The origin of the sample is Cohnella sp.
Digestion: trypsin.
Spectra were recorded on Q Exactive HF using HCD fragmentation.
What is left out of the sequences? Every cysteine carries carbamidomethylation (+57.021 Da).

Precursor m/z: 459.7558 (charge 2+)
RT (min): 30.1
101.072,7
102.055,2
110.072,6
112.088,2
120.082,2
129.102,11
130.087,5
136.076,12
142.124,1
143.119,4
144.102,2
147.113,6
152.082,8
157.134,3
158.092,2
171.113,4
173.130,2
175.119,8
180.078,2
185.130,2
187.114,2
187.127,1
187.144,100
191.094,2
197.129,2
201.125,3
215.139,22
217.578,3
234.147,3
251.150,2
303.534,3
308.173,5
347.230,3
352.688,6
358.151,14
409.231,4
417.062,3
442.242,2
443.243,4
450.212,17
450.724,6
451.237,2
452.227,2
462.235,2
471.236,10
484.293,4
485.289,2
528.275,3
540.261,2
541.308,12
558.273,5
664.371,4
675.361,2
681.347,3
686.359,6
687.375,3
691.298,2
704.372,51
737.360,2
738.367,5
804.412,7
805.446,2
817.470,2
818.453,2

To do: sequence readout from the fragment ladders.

Precursor at m/z 459.7558 and 2+, hence neutral mass 917.497 Da.

y ladder, read from the C-terminal end, beginning with water plus a proton (19.018):
y1 147.113: +128.095 = K
y2 234.147: +87.034 = S
y3 347.230: +113.083 = L/I
y4 484.293: +137.063 = H
y5 541.308: +57.015 = G
y6 704.372: +163.064 = Y
y7 817.470: +113.098 = L/I
Interval from the last y ion to the full peptide (MH+): 101.03 = T

The matching sequence is TLYGHLSK, which has a calculated mass of 917.497 Da. These steps cannot tell L from I.

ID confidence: 0.99
Identified fragments:
147.113	y1
234.147	y2
347.230	y3
484.293	y4
541.308	y5
704.372	y6
352.688	y6++
817.470	y7
409.231	y7++
215.139	b2
129.102	y1-H2O
130.087	y1-NH3
686.359	y6-H2O
197.129	b2-H2O
187.144	a2
451.237	parent-NH3++
173.130	int. LS-CO
201.125	int. LS
251.150	int. HL
308.173	int. GHL
358.151	int. YGH
471.236	int. LYGH
110.072	imm H
136.076	imm Y